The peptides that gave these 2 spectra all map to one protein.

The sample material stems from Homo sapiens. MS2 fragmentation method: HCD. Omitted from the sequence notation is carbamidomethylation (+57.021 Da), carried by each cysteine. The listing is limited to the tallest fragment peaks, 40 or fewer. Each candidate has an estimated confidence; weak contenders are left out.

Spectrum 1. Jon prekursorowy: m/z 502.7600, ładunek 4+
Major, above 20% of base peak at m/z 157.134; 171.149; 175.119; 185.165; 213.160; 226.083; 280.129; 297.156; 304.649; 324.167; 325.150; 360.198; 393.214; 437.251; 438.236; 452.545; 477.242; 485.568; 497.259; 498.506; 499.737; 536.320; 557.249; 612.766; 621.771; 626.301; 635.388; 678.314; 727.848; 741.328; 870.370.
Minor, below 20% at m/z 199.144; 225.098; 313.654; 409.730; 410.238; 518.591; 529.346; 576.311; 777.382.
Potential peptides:
1) QNVLVVLEDKEDEHNAR - 99%
Explained peaks: 175.119 -> y(1) +R, 360.198 -> y(3) +NA, 497.259 -> y(4) +H, 626.301 -> y(5) +E, 313.654 -> y(5)^2, 741.328 -> y(6) +D, 870.370 -> y(7) +E, 499.737 -> y(8)^2 +K, 557.249 -> y(9)^2 +D, 621.771 -> y(10)^2 +E, 678.314 -> y(11)^2 +L, 452.545 -> y(11)^3, 727.848 -> y(12)^2 +V, 485.568 -> y(12)^3, 777.382 -> y(13)^2 +V, 518.591 -> y(13)^3, 304.649 -> y(5)-18^2, 612.766 -> y(10)-18^2, 225.098 -> b(2)-18, 226.083 -> b(2)-17, 324.167 -> b(3)-18, 325.150 -> b(3)-17, 437.251 -> b(4)-18, 438.236 -> b(4)-17, 536.320 -> b(5)-18, 635.388 -> b(6)-18, 498.506 -> p-17^4, 171.149 -> internal VV-28, 185.165 -> internal VL-28, 199.144 -> internal VV, 213.160 -> internal VL

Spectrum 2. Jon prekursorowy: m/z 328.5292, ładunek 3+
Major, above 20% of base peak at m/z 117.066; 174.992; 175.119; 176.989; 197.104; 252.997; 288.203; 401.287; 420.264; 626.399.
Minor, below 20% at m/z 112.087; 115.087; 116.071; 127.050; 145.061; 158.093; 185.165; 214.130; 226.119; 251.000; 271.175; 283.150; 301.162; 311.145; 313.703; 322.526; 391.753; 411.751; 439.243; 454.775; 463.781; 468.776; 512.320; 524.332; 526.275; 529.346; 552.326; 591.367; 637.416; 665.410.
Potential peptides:
1) GSGRPQLLR - 99%
Explained peaks: 175.119 -> y(1) +R, 288.203 -> y(2) +L, 401.287 -> y(3) +L, 529.346 -> y(4) +Q, 626.399 -> y(5) +P, 313.703 -> y(5)^2, 391.753 -> y(6)^2 +R, 420.264 -> y(7)^2 +G, 463.781 -> y(8)^2 +S, 145.061 -> b(2) +GS, 158.093 -> y(1)-17, 271.175 -> y(2)-17, 512.320 -> y(4)-17, 411.751 -> y(7)-17^2, 454.775 -> y(8)-18^2, 127.050 -> b(2)-18, 117.066 -> a(2), 322.526 -> p-18^3, 214.130 -> internal GR, 226.119 -> internal PQ, 283.150 -> internal SGR-18, 301.162 -> internal SGR, 439.243 -> internal GRPQ, 112.087 -> Imm-R-17

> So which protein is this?
KN motif and ankyrin repeat domain-containing protein 4 (KANK4, Q5T7N3).

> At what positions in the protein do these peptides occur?
GSGRPQLLR (153-161), QNVLVVLEDKEDEHNAR (255-271).

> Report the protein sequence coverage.
They account for 26 of the protein's 995 residues (3%).